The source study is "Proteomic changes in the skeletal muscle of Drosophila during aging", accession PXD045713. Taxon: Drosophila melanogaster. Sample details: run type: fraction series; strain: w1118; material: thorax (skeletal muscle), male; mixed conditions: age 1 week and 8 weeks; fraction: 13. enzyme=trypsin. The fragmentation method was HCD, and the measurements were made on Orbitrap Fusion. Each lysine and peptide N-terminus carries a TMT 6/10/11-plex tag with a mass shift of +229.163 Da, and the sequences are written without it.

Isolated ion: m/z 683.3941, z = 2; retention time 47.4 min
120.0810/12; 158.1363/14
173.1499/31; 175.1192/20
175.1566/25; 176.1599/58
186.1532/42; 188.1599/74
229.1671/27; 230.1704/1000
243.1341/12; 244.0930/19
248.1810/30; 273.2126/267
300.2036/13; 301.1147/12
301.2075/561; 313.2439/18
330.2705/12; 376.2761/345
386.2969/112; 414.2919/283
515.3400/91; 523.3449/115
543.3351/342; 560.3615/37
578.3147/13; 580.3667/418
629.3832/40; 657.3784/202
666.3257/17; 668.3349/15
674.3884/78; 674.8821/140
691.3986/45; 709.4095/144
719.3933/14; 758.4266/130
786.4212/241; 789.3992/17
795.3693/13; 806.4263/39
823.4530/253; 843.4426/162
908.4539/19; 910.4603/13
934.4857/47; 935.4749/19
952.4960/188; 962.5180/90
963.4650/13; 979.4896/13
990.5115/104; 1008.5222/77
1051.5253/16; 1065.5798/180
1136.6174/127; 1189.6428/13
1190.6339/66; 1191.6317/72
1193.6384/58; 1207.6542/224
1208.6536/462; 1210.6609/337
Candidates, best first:
1. ALENEGFK, confident
Modifications: only the fixed ones; Intensity explained: 74%; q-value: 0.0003; From protein: Cysteine desulfurase, mitochondrial (Nfs1, Q9VKD3); Protein positions: 170-177; Precursor neutral mass: 1364.774 Da
Explained peaks: 120.0810 imm. F | 230.1704 intact tag | 243.1341 int LE | 244.0930 int EN | 273.2126 a1 | 301.1147 int NEG | 301.2075 b1 | 376.2761 y1 | 386.2969 a2 | 414.2919 b2 | 515.3400 a3 | 523.3449 y2 | 543.3351 b3 | 580.3667 y3 | 629.3832 a4 | 657.3784 b4 | 674.3884 precursor-18^2 | 674.8821 precursor-17^2 | 691.3986 y4-18 | 709.4095 y4 | 758.4266 a5 | 786.4212 b5 | 806.4263 y5-17 | 823.4530 y5 | 843.4426 b6 | 934.4857 y6-18 | 935.4749 y6-17 | 952.4960 y6 | 962.5180 a7 | 990.5115 b7 | 1065.5798 y7